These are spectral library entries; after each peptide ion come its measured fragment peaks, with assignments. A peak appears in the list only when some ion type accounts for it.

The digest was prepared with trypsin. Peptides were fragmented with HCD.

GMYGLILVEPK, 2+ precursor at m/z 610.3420
147.1124 | 28 y1; 161.0743 | 31 a2; 189.0692 | 10 b2
199.1808 | 9 internal LI-CO; 221.0909 | 18 internal YG; 226.1534 | 7 y2-H2O
227.1754 | 10 internal LI; 244.1657 | 100 y2; 284.1967 | 17 internal GLI
334.1227 | 6 b3-H2O; 334.1762 | 20 internal YGL; 355.1977 | 47 y3-H2O
373.2013 | 6 y3; 397.2805 | 10 internal GLIL; 447.2614 | 6 internal YGLI
472.2729 | 28 y4; 494.2421 | 6 a5; 522.2417 | 7 b5
585.3585 | 45 y5; 698.4468 | 44 y6; 811.5404 | 9 y7
868.5536 | 54 y8; 1031.6112 | 22 y9; 1032.6230 | 23 y9 M+1
Estimated probability: 99%

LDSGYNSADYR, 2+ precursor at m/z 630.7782
158.0919 | 4 y1-NH3; 159.0757 | 4 internal SA; 175.1189 | 30 y1
201.1230 | 26 a2; 203.0656 | 3 internal DS; 229.1178 | 41 b2
278.1124 | 3 internal YN; 308.1225 | 5 internal SGY; 321.1568 | 3 y2-NH3
338.1814 | 100 y2; 422.1680 | 4 internal SGYN; 436.1797 | 3 y3-NH3
453.2122 | 4 y3; 524.2458 | 12 y4; 611.2751 | 27 y5
708.2919 | 12 y6-NH3; 725.3197 | 59 y6; 888.3815 | 18 y7
927.3989 | 4 y8-H2O; 945.4016 | 27 y8; 1015.4039 | 5 y9-NH3
1032.4342 | 56 y9; 1129.4458 | 3 y10-H2O; 1130.4446 | 4 y10-NH3
1147.4612 | 31 y10
Estimated probability: 99%

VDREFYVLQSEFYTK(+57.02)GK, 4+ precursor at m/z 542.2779
147.1128 | 20 y1; 186.1233 | 14 y2-H2O; 204.1337 | 13 y2
389.2494 | 26 y3; 490.2988 | 44 y4; 500.2481 | 15 b4
508.7598 | 6 y8^2; 563.7828 | 26 y9-H2O^2; 564.2745 | 29 y9-NH3^2
619.3207 | 21 b10^2; 629.3317 | 6 y10^2; 647.3146 | 46 b5
653.3616 | 39 y5; 782.3839 | 47 a6; 800.4287 | 34 y6
810.3765 | 100 b6; 881.4473 | 26 a7; 909.4421 | 51 b7
929.4734 | 18 y7; 1016.5057 | 40 y8
Estimated probability: 85%

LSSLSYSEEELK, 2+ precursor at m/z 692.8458
147.1123 | 19 y1; 173.1284 | 55 a2; 183.1127 | 18 b2-H2O
201.1231 | 47 b2; 217.0806 | 5 internal SE; 259.0927 | 4 internal EE
260.1965 | 17 y2; 270.1442 | 66 b3-H2O; 288.1560 | 24 b3
371.2300 | 7 y3-H2O; 375.1890 | 5 internal SSLS; 383.2291 | 4 b4-H2O
389.2386 | 12 y3; 475.1675 | 6 internal SEEE; 484.2186 | 3 y8-NH3^2
518.2793 | 10 y4; 583.7811 | 15 y10-H2O^2; 647.3302 | 6 y5
734.3539 | 62 y6; 897.4211 | 46 y7; 984.4506 | 100 y8
1097.5391 | 18 y9; 1166.5571 | 5 y10-H2O; 1184.5579 | 45 y10
1271.5979 | 34 y11
Estimated probability: 99%

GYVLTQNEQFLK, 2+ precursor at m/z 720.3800
147.1126 | 19 y1; 185.1647 | 11 internal VL-CO; 187.1438 | 9 internal LT-CO
193.0968 | 74 a2; 197.1274 | 2 internal LT-H2O; 212.1018 | 3 internal TQ-H2O
213.1599 | 10 internal VL; 215.1387 | 4 internal LT; 221.0914 | 100 b2
230.1131 | 6 internal TQ; 244.0927 | 2 internal NE; 260.1970 | 12 y2
320.1597 | 58 b3; 372.1511 | 16 internal QNE; 389.2197 | 2 internal QFL
407.2668 | 14 y3; 518.2963 | 4 y4-NH3; 535.3234 | 16 y4
664.3652 | 11 y5; 778.4020 | 36 y6; 888.4614 | 3 y7-H2O
889.4424 | 20 y7-NH3; 906.4669 | 19 y7; 989.5101 | 5 y8-H2O
1007.5150 | 75 y8; 1120.5953 | 52 y9; 1219.6576 | 11 y10
Estimated probability: 99%